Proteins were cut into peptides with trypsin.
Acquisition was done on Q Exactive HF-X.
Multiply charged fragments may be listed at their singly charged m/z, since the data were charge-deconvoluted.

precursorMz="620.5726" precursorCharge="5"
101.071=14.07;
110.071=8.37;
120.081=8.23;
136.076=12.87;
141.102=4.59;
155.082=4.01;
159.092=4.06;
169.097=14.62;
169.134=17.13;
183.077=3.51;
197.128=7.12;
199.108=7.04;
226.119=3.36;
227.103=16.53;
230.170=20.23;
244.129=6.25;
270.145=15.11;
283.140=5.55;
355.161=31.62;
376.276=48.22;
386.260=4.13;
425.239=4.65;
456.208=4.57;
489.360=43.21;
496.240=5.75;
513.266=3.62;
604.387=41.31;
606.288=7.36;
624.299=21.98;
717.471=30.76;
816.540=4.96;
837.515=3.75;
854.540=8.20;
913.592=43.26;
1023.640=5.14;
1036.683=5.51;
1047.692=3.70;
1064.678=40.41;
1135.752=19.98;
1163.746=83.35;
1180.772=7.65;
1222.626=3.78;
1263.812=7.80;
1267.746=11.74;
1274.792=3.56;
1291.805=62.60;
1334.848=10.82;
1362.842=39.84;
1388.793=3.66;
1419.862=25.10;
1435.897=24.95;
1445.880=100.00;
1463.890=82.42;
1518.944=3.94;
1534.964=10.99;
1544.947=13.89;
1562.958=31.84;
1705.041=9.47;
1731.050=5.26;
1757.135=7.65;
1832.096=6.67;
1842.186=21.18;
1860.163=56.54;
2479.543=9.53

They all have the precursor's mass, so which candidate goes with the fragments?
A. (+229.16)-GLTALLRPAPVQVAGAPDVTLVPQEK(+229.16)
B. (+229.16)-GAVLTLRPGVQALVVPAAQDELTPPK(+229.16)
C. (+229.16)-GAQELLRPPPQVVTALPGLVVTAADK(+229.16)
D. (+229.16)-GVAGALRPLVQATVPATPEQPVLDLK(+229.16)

Select D ((+229.16)-GVAGALRPLVQATVPATPEQPVLDLK(+229.16)). Matches among the b and y ions: 2 for A, 1 for B, 1 for C and 17 for D.

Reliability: 0.99
Explained peaks:
y1 +K(+229.16)	376.276
y2 +L	489.360
y3 +D	604.387
y4 +L	717.471
y5 +V	816.540
y6 +P	913.592
y9 +PEQ	1267.746
b2 +(+229.16)-GV	386.260
b7	854.540
b9 +PL	1064.678
b10 +V	1163.746
b11 +Q	1291.805
b12 +A	1362.842
b13 +T	1463.890
b14 +V	1562.958
b16 +PA	1731.050
b17 +T	1832.096
y7-H2O	1023.640
b7-NH3	837.515
b13-H2O	1445.880
b14-H2O	1544.947
a9	1036.683
a10	1135.752
a11	1263.812
a12	1334.848
a13	1435.897
a14	1534.964
PA-CO internal	141.102
PA internal	169.097
VP-CO internal	169.134
VP internal	197.128
TP internal	199.108
QP internal	226.119
PE internal	227.103
PAT internal	270.145
PEQ internal	355.161
PVLD internal	425.239
TPEQ internal	456.208
PATPE internal	496.240
PATPEQ internal	624.299
imm Q	101.071
tag ion	230.170